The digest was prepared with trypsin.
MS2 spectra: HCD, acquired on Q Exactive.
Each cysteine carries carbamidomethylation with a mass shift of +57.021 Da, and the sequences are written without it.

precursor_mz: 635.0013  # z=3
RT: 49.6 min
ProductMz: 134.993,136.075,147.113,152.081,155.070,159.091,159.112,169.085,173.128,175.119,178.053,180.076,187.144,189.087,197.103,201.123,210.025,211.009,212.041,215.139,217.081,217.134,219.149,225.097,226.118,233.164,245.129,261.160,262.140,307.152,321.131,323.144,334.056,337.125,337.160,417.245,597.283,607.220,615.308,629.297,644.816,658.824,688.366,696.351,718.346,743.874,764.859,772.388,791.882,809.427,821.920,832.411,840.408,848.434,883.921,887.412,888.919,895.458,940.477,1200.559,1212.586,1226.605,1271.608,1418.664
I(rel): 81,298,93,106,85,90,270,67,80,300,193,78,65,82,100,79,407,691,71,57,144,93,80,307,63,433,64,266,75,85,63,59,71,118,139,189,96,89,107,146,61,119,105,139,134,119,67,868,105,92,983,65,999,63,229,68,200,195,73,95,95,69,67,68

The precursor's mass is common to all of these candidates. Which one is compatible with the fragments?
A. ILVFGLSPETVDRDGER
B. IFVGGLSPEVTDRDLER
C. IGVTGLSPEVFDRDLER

B, that is, IFVGGLSPEVTDRDLER.

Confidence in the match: almost certain, 99%
Fragment annotation:
175.119  y1
688.366  y5
615.308  y10 2+
658.824  y11 2+
772.388  y14 2+
821.920  y15 2+
895.458  y16 2+
261.160  b2
417.245  b4
743.874  b14 2+
887.412  y7-NH3
1212.586  y10-NH3
233.164  a2